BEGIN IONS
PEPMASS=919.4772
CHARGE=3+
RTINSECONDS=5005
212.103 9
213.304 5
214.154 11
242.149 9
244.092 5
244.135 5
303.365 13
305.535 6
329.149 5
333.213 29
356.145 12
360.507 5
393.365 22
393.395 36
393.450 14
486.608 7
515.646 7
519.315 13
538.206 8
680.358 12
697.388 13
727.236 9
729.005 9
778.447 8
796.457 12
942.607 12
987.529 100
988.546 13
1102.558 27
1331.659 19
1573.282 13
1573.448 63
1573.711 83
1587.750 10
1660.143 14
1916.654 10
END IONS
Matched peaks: a2 214.154 | b2 242.149 | y3 333.213 | int PEE 356.145 | y5 519.315 | b6-NH3 680.358 | b6 697.388 | b7-H2O 778.447 | b7 796.457 | y9 987.529 | y10 1102.558 | y12 1331.659
Ranking:
- QLIDQVVQTALSETQDPEEISVSVK | 0.90
PTMs: none
Elemental formula: C118H198N30O45
Monoisotopic mass: 2755.4127 Da
Precursor error: -1.1 ppm
Bond coverage: 8 of 24
Observed mass: 2755.410 Da
Residues the ladder does not order: Q1-L2, I3-V6, Q8-E13, T14-Q15, P17-I20, S21-V22, S23-K25

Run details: Material from Schistosoma mansoni was analysed. Recorded for this sample: material: esophageal fragment of adult worm; time: adult, 45 days after mouse infection. The enzyme used for digestion was trypsin. MS used: Q Exactive HF.